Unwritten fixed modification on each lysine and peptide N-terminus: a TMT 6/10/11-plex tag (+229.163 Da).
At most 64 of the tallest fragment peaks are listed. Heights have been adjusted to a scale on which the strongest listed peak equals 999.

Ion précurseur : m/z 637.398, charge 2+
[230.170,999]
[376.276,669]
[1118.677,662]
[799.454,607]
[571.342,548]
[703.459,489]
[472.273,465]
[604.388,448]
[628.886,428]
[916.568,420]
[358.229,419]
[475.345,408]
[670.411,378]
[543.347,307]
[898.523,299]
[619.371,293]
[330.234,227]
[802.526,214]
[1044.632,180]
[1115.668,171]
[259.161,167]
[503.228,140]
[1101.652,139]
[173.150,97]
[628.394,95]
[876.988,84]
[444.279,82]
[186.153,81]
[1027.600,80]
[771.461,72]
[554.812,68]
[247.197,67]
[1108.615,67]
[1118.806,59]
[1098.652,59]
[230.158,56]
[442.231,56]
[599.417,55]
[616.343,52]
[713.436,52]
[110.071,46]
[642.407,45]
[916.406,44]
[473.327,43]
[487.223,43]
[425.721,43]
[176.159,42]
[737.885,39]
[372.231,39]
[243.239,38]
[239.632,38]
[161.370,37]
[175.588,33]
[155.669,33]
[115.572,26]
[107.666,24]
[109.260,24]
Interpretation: QNVVEVK
Match confidence: 99%
Modifications: only the fixed ones
Chemical formula: C51[13C]8H102N12[15N]2O16
Monoisotopic mass: 1272.7807 Da
Share of listed intensity explained: 70%
Bonds covered: 6 of 6
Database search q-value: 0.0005
Protein match: Serum response factor-binding protein 1 (SRFBP1, A0A8C0Q3T3)
Residues whose order the peaks leave open: none
Labelled peaks: y1 at 376.276, y2 at 475.345, y3 at 604.388, y4 at 703.459, y5 at 802.526, y6 at 916.568, b1 at 358.229, b2 at 472.273, b3 at 571.342, b4 at 670.411, b5 at 799.454, b6 at 898.523, a1 at 330.234, a2 at 444.279, a3 at 543.347, a5 at 771.461, precursor-H2O^2 at 628.394, precursor-NH3^2 at 628.886, internal NVVE at 442.231, intact tag at 230.170

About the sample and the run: Sample species: Canis lupus familiaris. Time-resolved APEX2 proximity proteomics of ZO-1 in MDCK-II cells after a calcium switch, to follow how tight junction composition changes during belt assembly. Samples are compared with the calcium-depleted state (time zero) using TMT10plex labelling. The sample: strain: MDCK-II. enzyme=trypsin. Instrument of acquisition: Orbitrap Fusion Lumos.